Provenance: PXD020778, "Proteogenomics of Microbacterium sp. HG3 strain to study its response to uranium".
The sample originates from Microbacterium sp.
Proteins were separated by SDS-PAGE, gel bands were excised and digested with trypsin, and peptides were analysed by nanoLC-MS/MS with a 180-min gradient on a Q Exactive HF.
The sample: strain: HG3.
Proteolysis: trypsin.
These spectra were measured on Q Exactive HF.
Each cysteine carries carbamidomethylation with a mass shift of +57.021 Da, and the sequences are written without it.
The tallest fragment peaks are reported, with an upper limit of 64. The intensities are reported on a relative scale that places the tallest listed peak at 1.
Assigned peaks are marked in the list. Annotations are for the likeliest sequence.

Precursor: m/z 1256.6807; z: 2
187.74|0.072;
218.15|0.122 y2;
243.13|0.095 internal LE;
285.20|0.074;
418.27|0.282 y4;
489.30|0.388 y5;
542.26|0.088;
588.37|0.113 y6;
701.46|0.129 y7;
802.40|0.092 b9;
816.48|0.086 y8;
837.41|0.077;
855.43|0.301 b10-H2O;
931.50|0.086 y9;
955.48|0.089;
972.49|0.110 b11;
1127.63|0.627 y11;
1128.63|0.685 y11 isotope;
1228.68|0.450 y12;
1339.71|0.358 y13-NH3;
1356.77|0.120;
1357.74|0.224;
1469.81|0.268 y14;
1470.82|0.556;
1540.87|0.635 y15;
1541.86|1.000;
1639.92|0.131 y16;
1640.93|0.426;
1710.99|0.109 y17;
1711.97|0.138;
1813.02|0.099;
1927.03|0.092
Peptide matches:
#1 GLLESSGGTAVALQTPVDDLVASLAK: confident, 99%
Formula: C109H186N28O39
Calculated monoisotopic mass: 2511.3432 Da
Precursor error: +1.5 ppm
Explained intensity: 62%
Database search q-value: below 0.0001